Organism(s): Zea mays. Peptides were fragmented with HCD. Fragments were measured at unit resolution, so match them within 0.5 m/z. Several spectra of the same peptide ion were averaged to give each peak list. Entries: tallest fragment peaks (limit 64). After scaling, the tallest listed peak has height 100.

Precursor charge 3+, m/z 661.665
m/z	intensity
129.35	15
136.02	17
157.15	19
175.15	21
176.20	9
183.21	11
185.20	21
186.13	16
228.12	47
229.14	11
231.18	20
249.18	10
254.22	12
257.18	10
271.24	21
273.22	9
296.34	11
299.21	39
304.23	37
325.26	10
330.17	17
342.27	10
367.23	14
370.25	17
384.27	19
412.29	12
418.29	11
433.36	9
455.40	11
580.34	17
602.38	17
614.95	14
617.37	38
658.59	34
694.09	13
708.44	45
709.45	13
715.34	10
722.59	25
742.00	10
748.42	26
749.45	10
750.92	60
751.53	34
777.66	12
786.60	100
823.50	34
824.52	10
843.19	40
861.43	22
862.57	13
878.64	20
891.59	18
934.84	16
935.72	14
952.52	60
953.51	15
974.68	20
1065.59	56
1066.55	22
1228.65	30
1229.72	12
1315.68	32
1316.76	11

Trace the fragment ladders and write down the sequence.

With a charge of 3+, the precursor at m/z 661.665 amounts to 1981.973 Da as a neutral molecule.

y ions read from the C-terminal end; the starting point is water plus a proton (19.018):
y1 175.15: +156.13 = R
y2 304.23: +129.08 = E
y3 433.36: +129.13 = E
y4 580.34: +146.98 = F
y5 708.44: +128.10 = K/Q
y6 823.50: +115.06 = D
y7 952.52: +129.02 = E
y8 1065.59: +113.07 = L/I
y9 1228.65: +163.06 = Y
y10 1315.68: +87.03 = S
The gap from the last y ion to the whole peptide (MH+) is 667.30, which corresponds to an unresolved gap

b series, reading in from the N-terminus, initial value a proton (1.007):
b ion 228.12: +227.11 = possibly A + R, or K/Q + V, or L/I + N
b ion 299.21: +71.09 = A
b ion 412.29: +113.08 = L/I

Between the cleavages of b 412.29 and y 1315.68, by the precursor mass: 256.02 = a gap consistent with K/Q + K/Q

What the steps support is <227.11>AL<256.02>SYLED(K/Q)FEER; they leave the rest open. L = Leu or Ile.

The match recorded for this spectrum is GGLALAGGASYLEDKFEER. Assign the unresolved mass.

Gap 227.11 -> GGL (227.127)
Gap 256.02 -> AGGA (256.117)
Total: 1981.975 Da calculated, 1981.973 Da from the precursor.

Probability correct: 0.99
Matched peaks: 786.60: y14^2, 750.92: y13^2, 952.52: y7, 1065.59: y8, 228.12: b3, 708.44: y5, 843.19: y15^2, 299.21: b4, 304.23: y2, 658.59: y10^2, 823.50: y6, 1315.68: y10, 1228.65: y9, 722.59: y12^2, 1066.55: y8 isotope, 175.15: y1, 878.64: y16^2, 157.15: y1-H2O, 580.34: y4, 136.02: Y immonium, 953.51: y7 isotope, 614.95: y9^2, 694.09: y11^2 or b15-NH3^2, 709.45: y5 isotope, 1229.72: y9 isotope, 412.29: b5, 1316.76: y10 isotope, 455.40: a6, 742.00: y13-H2O^2, 824.52: y6 isotope, 433.36: y3